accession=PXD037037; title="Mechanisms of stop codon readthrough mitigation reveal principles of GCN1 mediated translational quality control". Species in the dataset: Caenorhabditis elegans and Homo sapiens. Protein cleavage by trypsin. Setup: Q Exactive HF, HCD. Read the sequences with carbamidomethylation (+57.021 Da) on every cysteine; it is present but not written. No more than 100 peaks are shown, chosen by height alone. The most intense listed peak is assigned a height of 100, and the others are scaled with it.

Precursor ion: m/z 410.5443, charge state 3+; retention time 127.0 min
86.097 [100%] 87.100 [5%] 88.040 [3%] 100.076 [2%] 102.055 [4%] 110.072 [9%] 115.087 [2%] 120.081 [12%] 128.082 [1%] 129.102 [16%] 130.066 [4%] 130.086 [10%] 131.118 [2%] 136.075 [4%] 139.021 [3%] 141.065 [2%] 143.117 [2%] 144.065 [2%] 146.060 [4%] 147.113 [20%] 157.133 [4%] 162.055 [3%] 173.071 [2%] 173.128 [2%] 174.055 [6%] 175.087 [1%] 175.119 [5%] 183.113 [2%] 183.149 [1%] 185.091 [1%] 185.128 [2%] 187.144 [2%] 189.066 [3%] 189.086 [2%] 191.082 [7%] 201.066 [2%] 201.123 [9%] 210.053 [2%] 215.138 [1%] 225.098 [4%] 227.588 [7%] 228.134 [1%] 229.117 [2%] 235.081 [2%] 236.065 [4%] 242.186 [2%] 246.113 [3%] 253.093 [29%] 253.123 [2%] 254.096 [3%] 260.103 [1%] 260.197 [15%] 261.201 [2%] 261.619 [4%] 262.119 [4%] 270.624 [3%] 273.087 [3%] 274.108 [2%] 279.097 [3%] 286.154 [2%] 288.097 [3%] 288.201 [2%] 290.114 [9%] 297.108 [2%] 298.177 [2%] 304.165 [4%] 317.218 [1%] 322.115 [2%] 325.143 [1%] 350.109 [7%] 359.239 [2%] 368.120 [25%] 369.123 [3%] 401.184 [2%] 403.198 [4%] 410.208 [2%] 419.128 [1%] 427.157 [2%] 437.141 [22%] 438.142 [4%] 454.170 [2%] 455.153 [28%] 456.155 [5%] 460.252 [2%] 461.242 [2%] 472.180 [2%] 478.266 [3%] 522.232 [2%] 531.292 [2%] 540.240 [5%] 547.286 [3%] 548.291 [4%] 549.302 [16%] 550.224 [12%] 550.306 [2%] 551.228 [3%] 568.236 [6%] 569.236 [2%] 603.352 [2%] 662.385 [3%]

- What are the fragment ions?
  imm L/I 86.097; b2 253.093; b4 455.153; b3 368.120; b4-H2O 437.141; y1 147.113; y1-H2O 129.102; y4 549.302; y2 260.197; b5-H2O 550.224; y1-NH3 130.086; internal-AW[Dioxidation] 290.114; imm H 110.072; internal-SI 201.123; b3-H2O 350.109; b5 568.236; a5 540.240; b4 isotope 456.155; imm L/I isotope 87.100; b4-H2O isotope 438.142; internal-IAW[Dioxidation] 403.198; internal-AW[Dioxidation]-CO 262.119; internal-IA-CO 157.133; a2 225.098; b3 isotope 369.123; b2 isotope 254.096; y5 662.385; b5-H2O isotope 551.228; y3 478.266; a1 88.040; internal-IA 185.128; y2-H2O 242.186; y2 isotope 261.201; a4 427.157; y3-H2O 460.252; y4 isotope 550.306; b5 isotope 569.236; internal-SI-H2O 183.113; y3-NH3 461.242; b2-H2O 235.081; internal-SI-CO 173.128; y4-H2O 531.292

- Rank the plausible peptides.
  {"DHDSIIAW[Dioxidation]LK": "90%"}

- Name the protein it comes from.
  Protein disulfide-isomerase 2 (pdi-2, Q17770, Caenorhabditis elegans), residues 117 to 126.

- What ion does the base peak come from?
  The m/z 86.097 peak is imm L/I, meaning the immonium ion of leucine or isoleucine.